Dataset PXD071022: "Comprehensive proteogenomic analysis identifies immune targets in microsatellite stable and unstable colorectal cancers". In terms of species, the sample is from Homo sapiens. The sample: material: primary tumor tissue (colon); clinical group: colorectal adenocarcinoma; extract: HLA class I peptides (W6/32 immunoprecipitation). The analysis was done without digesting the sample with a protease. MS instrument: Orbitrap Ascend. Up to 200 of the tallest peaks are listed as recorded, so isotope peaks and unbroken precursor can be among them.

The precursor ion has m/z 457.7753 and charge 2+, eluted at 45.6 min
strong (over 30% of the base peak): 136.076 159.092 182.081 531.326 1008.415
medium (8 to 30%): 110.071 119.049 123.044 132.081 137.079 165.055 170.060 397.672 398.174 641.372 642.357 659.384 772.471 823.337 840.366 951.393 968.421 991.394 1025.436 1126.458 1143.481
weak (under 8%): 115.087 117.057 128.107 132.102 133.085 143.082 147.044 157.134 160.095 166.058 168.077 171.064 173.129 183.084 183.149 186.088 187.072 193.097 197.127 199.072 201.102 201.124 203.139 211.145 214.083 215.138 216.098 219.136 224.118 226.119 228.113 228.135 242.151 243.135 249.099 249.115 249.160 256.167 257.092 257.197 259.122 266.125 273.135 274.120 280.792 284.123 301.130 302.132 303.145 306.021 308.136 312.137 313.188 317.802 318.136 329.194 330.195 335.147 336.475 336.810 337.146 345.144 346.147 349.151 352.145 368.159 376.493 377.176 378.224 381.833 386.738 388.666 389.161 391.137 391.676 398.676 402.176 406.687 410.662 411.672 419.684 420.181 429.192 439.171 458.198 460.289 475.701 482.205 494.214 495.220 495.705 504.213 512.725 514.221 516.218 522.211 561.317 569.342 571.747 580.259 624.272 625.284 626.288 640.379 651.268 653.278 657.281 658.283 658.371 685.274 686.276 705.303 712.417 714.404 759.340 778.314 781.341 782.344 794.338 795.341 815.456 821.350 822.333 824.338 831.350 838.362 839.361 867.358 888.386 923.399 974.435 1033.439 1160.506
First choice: AALQATRAL 0.90
Modified residues: none | Molecular formula: C39H71N13O12 | Calculated monoisotopic mass: 913.5345 Da | Share of listed intensity explained: 13% | Protein: Claudin-7 (CLDN7, O95471) | Protein positions: 75-83 | Order taken from the database: T6-R7
Labelled peaks: 115.087: a2 | 132.102: y1 | 143.082: b2 | 203.139: y2 | 256.167: b3 | 378.224: y7-NH3²⁺ | 386.738: y7²⁺ | 460.289: y4 | 531.326: y5 | 641.372: y6-H2O | 642.357: y6-NH3 | 659.384: y6 | 712.417: b7 | 772.471: y7